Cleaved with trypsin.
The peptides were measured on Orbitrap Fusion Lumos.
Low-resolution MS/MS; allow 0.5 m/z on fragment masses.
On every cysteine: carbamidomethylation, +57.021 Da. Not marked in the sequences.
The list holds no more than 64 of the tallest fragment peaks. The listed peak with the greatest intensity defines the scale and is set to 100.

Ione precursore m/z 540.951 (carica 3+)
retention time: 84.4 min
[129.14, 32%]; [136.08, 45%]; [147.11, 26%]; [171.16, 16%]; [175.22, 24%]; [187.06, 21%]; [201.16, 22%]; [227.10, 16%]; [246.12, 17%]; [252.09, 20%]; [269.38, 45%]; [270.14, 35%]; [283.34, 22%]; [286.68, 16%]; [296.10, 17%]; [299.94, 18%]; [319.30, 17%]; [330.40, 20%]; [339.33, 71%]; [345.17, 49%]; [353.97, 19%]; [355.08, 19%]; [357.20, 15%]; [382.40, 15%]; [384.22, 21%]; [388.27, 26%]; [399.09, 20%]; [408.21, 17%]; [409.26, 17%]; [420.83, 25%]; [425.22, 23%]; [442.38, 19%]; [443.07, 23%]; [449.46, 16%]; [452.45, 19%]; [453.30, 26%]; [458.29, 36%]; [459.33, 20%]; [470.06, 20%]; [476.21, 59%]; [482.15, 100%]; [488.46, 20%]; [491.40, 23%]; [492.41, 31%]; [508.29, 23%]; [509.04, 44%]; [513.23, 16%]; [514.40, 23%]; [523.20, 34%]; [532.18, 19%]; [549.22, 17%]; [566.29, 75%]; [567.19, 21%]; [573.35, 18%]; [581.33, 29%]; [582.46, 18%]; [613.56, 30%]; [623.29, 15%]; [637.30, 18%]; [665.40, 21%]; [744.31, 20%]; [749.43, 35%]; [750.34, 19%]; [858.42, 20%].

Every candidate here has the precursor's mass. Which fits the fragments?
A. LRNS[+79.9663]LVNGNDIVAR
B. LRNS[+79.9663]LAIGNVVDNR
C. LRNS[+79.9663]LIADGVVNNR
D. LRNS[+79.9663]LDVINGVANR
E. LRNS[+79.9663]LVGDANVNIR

A: LRNS[+79.9663]LVNGNDIVAR. Count of matched b and y ions: 13 for A, 7 for B, 7 for C, 6 for D and 7 for E.

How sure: 0.99
Explained peaks:
mz,ion
566.29,b5-H3PO4+
476.21,b9-H3PO4++
345.17,y3+
136.08,b2++
458.29,y4+
453.30,b4-H3PO4+
175.22,y1+
508.29,prec-H3PO4+++
567.19,b5-H3PO4+ 13C
665.40,b6-H3PO4+
384.22,b3+
252.09,b2-H2O+
744.31,y7+
858.42,y8+
573.35,y5+
246.12,y2+
227.10,b4-H3PO4++
382.40,b6++